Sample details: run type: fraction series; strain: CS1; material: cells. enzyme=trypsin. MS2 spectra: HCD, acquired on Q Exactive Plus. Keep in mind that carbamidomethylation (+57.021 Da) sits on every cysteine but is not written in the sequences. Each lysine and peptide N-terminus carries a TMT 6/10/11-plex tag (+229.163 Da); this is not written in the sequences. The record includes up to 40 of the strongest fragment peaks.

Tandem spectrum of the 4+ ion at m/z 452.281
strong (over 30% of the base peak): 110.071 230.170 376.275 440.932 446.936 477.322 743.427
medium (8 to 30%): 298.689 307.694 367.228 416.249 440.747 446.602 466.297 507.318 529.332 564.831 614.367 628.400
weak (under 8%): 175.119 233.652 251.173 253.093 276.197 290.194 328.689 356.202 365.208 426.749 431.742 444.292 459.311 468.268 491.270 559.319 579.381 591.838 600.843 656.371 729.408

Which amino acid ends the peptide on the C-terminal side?
Arginine [R].

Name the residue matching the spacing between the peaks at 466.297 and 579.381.
The gap is 113.084, which matches leucine or isoleucine (L/I), residue mass 113.084.

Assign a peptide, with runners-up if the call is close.
HVLVDKPDVLGR
Chance of being right: 0.99

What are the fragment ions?
110.071: immonium H; 175.119: y1; 230.170: cleaved tag; 233.652: b2++; 290.194: b3++; 328.689: y6++; 367.228: b1; 444.292: y4; 466.297: b2; 507.318: y7++; 559.319: y5; 564.831: y8++; 579.381: b3; 614.367: y9++; 656.371: y6

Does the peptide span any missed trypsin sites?
No missed sites.

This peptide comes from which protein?
ATP-dependent zinc metalloprotease FtsH (ftsH, A0A6P1ZDY7), residues 339 to 350.